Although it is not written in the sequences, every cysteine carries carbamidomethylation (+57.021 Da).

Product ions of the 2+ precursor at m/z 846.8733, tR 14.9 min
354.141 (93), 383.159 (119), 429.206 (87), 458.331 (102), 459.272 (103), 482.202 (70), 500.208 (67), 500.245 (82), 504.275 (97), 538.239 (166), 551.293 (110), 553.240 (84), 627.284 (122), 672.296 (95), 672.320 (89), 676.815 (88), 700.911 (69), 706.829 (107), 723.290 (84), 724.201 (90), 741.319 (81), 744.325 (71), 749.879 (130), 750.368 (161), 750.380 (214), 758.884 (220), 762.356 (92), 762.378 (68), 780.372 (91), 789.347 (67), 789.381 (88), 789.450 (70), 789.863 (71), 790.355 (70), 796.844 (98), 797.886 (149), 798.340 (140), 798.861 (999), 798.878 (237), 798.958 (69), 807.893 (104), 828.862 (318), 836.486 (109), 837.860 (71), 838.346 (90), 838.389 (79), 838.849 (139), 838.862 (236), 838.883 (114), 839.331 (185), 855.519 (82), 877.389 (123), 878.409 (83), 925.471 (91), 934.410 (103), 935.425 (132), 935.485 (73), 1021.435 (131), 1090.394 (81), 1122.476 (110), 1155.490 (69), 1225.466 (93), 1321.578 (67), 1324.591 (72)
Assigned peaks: 538.24 is y4; 877.39 is y7 +PNQ; 934.41 is y8 +G; 1021.44 is y9 +S; 1122.48 is y10 +T; 1321.58 is y12 +QA; 500.21 is b4; 672.30 is b6 +AT; 1155.49 is b11; 354.14 is b3-H2O; 482.20 is b4-H2O; 553.24 is b5-H2O; 741.32 is b7-H2O; 798.34 is b8-H2O; 797.89 is parent-H3PO4++; 837.86 is parent-H2O++; 838.35 is parent-NH3++; 429.21 is internal-QQAT; 838.85 is parent-NH3++ isotope
Best match: ENQQATSGPNQPS[Phospho]VR
P(correct): 99%
Modified residues: phosphorylation on S13; Chemical formula: C64H106N23O29P; Precursor error: +3.3 ppm; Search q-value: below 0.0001; Residues whose order the peaks leave open: E1-Q3, P9-Q11, P12-R15

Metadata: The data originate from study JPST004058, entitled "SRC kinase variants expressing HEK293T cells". Species sampled: Homo sapiens. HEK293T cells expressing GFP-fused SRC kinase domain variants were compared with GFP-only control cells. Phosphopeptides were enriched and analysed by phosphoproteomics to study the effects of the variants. Proteolysis: trypsin.